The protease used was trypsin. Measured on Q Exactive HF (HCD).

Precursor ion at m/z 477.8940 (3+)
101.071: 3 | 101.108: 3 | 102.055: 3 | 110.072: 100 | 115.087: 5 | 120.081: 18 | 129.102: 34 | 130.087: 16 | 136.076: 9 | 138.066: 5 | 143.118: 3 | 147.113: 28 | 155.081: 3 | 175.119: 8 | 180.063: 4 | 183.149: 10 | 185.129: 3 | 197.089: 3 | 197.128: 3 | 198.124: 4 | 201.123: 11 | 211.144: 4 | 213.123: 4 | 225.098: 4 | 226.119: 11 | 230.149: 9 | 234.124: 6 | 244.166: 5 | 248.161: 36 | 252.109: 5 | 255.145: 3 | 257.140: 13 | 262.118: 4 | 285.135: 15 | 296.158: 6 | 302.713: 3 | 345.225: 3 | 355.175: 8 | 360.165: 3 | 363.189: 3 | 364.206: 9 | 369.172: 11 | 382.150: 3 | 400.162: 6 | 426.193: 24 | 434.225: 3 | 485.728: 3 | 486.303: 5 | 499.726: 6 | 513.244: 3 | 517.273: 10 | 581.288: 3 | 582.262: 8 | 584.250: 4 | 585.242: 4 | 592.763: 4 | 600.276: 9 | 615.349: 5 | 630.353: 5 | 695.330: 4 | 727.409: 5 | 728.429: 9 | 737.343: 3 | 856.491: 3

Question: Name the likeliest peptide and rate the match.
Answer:
1. HFDLSHNFADTK, 0.99

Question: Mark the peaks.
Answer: 147.113 [y1 +K]; 248.161 [y2 +T]; 363.189 [y3 +D]; 434.225 [y4 +A]; 581.288 [y5 +F]; 695.330 [y6 +N]; 285.135 [b2 +HF]; 400.162 [b3 +D]; 513.244 [b4 +L]; 600.276 [b5 +S]; 737.343 [b6 +H]; 369.172 [b6²⁺]; 426.193 [b7²⁺ +N]; 499.726 [b8²⁺ +F]; 592.763 [b10²⁺ +AD]; 129.102 [y1-H2O]; 130.087 [y1-NH3]; 230.149 [y2-H2O]; 382.150 [b3-H2O]; 582.262 [b5-H2O]; 360.165 [b6-H2O²⁺]; 584.250 [b10-NH3²⁺]; 257.140 [a2]; 201.123 [LS internal]; 225.098 [SH internal]; 234.124 [NF-CO internal]; 252.109 [HN internal]; 262.118 [NF internal]; 101.108 [imm K]; 110.072 [imm H]; 120.081 [imm F]